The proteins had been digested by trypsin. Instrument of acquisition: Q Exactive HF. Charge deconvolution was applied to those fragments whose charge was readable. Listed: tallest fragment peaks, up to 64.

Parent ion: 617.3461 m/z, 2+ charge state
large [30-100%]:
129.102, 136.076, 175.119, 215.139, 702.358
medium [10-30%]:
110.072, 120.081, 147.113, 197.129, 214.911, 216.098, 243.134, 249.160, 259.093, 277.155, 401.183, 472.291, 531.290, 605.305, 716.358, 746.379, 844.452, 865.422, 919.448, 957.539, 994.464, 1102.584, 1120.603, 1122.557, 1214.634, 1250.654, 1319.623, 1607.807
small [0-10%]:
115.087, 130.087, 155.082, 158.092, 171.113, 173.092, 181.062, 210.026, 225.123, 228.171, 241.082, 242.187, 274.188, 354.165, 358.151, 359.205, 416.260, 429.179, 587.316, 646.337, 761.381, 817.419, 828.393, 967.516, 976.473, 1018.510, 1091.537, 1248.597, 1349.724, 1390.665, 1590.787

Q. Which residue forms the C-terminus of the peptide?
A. Arginine [R].

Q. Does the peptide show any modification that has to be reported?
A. No, there is none to report.

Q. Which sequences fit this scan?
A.
1) IYLKEDLPSR, 98%

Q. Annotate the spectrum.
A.
- y1 +R, 175.119
- y3 +PS, 359.205
- y4 +L, 472.291
- y5 +D, 587.316
- y6 +E, 716.358
- y7 +K, 844.452
- y8 +L, 957.539
- y9 +Y, 1120.603
- b2 +IY, 277.155
- y1-NH3, 158.092
- y9-H2O, 1102.584
- a2, 249.160
- Imm-Y, 136.076

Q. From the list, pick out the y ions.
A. y1, y3, y4, y5, y6, y7, y8 and y9.

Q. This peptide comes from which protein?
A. Uncharacterized protein (BRADI_2g05970v3, A0A0Q3IBC7), residues 453 to 462.

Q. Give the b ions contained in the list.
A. b2.

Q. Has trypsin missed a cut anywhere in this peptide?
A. 1 (after K4).